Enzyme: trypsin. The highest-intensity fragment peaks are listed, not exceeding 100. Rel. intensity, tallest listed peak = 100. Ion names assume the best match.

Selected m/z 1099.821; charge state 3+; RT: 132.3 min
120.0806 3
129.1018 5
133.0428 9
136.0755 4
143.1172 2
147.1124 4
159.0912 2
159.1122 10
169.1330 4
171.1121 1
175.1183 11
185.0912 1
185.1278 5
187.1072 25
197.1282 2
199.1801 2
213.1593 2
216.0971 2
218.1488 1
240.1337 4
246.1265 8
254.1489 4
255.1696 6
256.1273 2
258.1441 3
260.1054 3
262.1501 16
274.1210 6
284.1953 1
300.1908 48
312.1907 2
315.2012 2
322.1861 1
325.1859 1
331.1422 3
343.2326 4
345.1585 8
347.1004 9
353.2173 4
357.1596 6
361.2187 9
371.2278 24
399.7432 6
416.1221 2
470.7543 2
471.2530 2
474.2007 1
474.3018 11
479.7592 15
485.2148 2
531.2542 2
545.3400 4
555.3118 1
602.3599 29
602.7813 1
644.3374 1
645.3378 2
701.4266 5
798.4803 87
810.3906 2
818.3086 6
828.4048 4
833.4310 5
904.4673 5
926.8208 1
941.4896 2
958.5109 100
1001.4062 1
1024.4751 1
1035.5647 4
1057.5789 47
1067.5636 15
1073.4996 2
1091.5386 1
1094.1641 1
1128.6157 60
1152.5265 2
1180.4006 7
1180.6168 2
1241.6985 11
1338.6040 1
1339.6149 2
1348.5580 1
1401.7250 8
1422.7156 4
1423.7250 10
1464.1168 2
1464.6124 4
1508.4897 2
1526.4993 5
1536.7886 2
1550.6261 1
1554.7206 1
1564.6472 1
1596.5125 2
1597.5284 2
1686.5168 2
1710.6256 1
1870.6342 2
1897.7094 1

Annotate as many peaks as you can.
175.1183: y1
262.1501: y2
361.2187: y3
474.3018: y4
545.3400: y5
602.3599: y6
701.4266: y7
798.4803: y8
399.7432: y8(2+)
958.5109: y9
479.7592: y9(2+)
1057.5789: y10
1128.6157: y11
1241.6985: y12
1401.7250: y13
1464.1168: y28(2+)
187.1072: b2
300.1908: b3
371.2278: b4
555.3118: b6
828.4048: b9
1073.4996: b12
1348.5580: b14
1550.6261: b16
941.4896: y9-NH3
470.7543: y9-H2O(2+)
353.2173: b4-H2O
810.3906: b9-H2O
159.1122: a2
343.2326: a4
143.1172: int(AV-CO)
169.1330: int(PV-CO)
171.1121: int(AV)
185.0912: int(PS)
185.1278: int(IA)
197.1282: int(PV)
213.1593: int(VI)
216.0971: int(GTG)
246.1265: int(C(+57.02)I-CO)
254.1489: int(PVG)
256.1273: int(APS)
260.1054: int(VC(+57.02))
274.1210: int(C(+57.02)I)
284.1953: int(VIA)
325.1859: int(PVGA)
331.1422: int(AVC(+57.02))
345.1585: int(C(+57.02)IA)
347.1004: int(C(+57.02)GE)
357.1596: int(VC(+57.02)P)
474.2007: int(EC(+57.02)IA)
133.0428: Imm-C(cam)
471.2530: y9-H2O(2+) 13C
1464.6124: y28(2+) 13C

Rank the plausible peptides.
SVIAPSN(+0.98)GTGSTDC(+57.02)SDC(+57.02)GEC(+57.02)IAVC(+57.02)PVGALVSR 95%